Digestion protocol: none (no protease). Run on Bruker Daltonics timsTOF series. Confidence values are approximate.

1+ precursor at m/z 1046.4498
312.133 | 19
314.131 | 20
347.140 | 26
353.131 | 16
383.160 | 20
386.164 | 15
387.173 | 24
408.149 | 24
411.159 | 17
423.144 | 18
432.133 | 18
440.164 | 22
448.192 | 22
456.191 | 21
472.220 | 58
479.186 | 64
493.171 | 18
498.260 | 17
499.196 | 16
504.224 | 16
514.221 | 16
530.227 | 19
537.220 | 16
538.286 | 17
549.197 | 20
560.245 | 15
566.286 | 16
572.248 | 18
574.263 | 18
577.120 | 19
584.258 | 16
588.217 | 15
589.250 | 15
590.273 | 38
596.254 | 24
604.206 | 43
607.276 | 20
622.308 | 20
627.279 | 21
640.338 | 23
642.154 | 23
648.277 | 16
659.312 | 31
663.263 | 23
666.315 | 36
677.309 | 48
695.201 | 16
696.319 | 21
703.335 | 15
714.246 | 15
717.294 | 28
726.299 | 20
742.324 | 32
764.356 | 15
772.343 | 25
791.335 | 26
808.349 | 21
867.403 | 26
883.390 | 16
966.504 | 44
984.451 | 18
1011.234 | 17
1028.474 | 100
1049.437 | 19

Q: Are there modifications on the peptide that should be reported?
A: Modified: yes (oxidation on M5).

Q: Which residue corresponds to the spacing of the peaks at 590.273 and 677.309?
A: The difference is 87.036, which corresponds to serine (S), residue mass 87.032.

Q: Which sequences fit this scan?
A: VTEIM[+15.9949]SMGY
Match probability: 0.99
Also possible: none

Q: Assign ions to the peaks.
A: 590.27 [b5], 604.21 [y5], 659.31 [b6-H2O], 677.31 [b6], 717.29 [y6], 808.35 [b7]

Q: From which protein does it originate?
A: UV excision repair protein RAD23 homolog B (RAD23B, P54727), residues 194 to 202.

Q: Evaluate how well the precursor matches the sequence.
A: Calc. m/z 1046.4533, error -3.3 ppm.

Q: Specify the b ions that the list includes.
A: b5, b6 and b7.

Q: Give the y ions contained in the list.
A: y5 and y6.